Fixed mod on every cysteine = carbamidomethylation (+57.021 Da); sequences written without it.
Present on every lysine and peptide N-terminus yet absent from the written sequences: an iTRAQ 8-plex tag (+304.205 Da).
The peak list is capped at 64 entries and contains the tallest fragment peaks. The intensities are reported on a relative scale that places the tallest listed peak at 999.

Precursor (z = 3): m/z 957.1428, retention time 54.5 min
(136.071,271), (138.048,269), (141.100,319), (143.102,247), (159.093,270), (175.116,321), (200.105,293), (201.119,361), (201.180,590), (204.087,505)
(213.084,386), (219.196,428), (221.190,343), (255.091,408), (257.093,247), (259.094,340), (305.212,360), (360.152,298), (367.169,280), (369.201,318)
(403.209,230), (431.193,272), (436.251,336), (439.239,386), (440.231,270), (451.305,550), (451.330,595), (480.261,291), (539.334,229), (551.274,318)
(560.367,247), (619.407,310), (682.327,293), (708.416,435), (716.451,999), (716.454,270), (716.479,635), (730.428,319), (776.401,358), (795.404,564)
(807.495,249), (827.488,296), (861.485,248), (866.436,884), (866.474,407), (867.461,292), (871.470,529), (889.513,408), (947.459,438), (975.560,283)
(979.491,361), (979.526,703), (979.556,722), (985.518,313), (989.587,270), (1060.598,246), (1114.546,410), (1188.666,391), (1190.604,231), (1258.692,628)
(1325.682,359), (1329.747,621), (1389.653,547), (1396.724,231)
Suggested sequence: MDMIAIPDFAAGAM[Oxidation]ENYGLVTYR
Match confidence: probable, 90%
Next best: nothing close
Mods: oxidation on M14; Monoisotopic mass: 2868.3803 Da; Matched intensity: 29%; Bond coverage: 13 of 22; Observed mass: 2868.407 Da
Labelled peaks: 175.116 is y1 | 200.105 is int AAG | 305.212 is tag ion | 360.152 is int PDF | 431.193 is int DMIA | 436.251 is b1 | 439.239 is y3 | 551.274 is b2 | 682.327 is b3 | 708.416 is y6 | 795.404 is b4 | 866.436 is b5 | 871.470 is y7 | 979.526 is b6 | 985.518 is y8 | 1114.546 is y9 | 1389.653 is y12

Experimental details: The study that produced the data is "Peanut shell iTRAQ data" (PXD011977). Species: Arachis hypogaea. Sample conditions: run type: fraction series; material: shell; extract: high-pH reversed-phase peptide fraction; itraq channels: mixed treatment conditions. The protein sample was treated with trypsin for digestion. Instrument = TripleTOF 5600.